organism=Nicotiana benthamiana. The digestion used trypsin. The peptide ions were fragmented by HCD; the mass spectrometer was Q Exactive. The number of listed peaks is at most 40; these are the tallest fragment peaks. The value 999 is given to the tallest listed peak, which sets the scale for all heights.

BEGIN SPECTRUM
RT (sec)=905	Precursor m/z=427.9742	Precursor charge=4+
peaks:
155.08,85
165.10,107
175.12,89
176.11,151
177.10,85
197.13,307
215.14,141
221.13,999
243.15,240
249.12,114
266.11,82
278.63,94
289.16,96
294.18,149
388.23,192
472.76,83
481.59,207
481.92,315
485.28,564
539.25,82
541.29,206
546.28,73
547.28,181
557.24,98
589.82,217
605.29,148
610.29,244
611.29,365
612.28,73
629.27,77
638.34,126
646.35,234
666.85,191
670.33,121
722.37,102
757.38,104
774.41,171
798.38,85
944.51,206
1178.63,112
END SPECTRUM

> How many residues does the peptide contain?
Peptide length = 15 residues.

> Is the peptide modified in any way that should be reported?
No, none to report.

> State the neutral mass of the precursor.
1707.868 Da, which is the difference m/z − 1.00728 multiplied by 4.

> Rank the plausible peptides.
TFQGPPHGIQVERDK (confidence 99%)

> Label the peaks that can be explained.
  547.28 y4
  646.35 y5 +V
  774.41 y6 +Q
  944.51 y8 +GI
  472.76 y8++
  541.29 y9++ +H
  1178.63 y10 +P
  589.82 y10++
  638.34 y11++ +P
  666.85 y12++ +G
  249.12 b2 +TF
  757.38 y6-NH3
  722.37 y13-NH3++
  610.29 b6-H2O
  221.13 a2
  155.08 int. GP

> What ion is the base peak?
The peak at m/z 221.13 belongs to a2, i.e. the first 2 residues (TF), charge 1+, minus CO.

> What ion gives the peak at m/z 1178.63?
The ion y10 accounts for m/z 1178.63: the last 10 residues (PHGIQVERDK), charge 1+.

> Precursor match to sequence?
Since the calculated m/z is 427.9746, the error works out to -0.9 ppm.